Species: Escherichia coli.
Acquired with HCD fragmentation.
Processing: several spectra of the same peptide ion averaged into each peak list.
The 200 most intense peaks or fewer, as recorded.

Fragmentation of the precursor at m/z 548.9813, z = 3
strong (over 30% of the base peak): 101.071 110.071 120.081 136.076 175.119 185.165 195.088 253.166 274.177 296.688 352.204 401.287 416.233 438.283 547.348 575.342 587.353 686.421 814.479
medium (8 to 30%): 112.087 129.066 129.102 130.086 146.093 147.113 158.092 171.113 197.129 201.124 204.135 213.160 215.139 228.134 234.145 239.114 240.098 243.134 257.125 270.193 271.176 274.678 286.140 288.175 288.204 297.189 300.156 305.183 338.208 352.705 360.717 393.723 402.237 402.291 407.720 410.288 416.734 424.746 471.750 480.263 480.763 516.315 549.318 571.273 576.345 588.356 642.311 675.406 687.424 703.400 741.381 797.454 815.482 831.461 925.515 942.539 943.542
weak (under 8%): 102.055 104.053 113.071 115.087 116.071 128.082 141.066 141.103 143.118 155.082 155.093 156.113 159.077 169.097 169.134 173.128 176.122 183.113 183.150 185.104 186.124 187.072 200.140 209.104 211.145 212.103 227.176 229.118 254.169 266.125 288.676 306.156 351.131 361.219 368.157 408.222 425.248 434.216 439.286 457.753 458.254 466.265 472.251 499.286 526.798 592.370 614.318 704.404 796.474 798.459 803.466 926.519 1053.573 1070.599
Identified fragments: 175.119 y1 +R, 288.204 y2 +L, 401.287 y3 +I, 516.315 y4 +D, 587.353 y5 +A, 686.421 y6 +V, 814.479 y7 +Q, 942.539 y8 +Q, 1070.599 y9 +Q, 270.193 b2 +LR, 438.283 b4 +PA, 575.342 b5 +H, 288.175 b5^2, 703.400 b6 +Q, 352.204 b6^2, 831.461 b7 +Q, 416.233 b7^2, 480.263 b8^2 +Q, 158.092 y1-NH3, 271.176 y2-NH3, 499.286 y4-NH3, 796.474 y7-H2O, 797.454 y7-NH3, 925.515 y8-NH3, 1053.573 y9-NH3, 526.798 y9-H2O^2, 253.166 b2-NH3, 407.720 b7-NH3^2, 471.750 b8-NH3^2, 614.318 b11-NH3^2, 410.288 a4, 547.348 a5, 675.406 a6, 803.466 a7, 141.103 int(PA-CO), 143.118 int(VA-CO), 159.077 int(AD-CO), 169.097 int(PA), 171.113 int(VA), 187.072 int(AD), 200.140 int(QV-CO), 201.124 int(DI-CO), 209.104 int(AH), 227.176 int(IL), 228.134 int(QV), 229.118 int(DI), 257.125 int(QQ), 266.125 int(HQ), 286.140 int(VAD), 300.156 int(ADI), 306.156 int(PAH), 434.216 int(PAHQ), 101.071 Q immonium, 110.071 H immonium, 112.087 R-NH3 immonium, 176.122 y1+i, 254.169 b2-NH3+i, 288.676 b5^2+i, 352.705 b6^2+i, 402.291 y3+i, 408.222 b7-NH3^2+i, 416.734 b7^2+i, 439.286 b4+i, 472.251 b8-NH3^2+i, 480.763 b8^2+i, 576.345 b5+i, 588.356 y5+i, 687.424 y6+i, 704.404 b6+i, 798.459 y7-NH3+i, 815.482 y7+i, 926.519 y8-NH3+i, 943.542 y8+i
Possible peptides:
- LRPAHQQQVADILR	near certain
Modified residues: none | Elemental formula: C71H121N25O20 | Source protein: Fumarate hydratase class I, aerobic (fumA, P0AC33) | Organism: Escherichia coli | Residues whose order the peaks leave open: L1-R2, P3-A4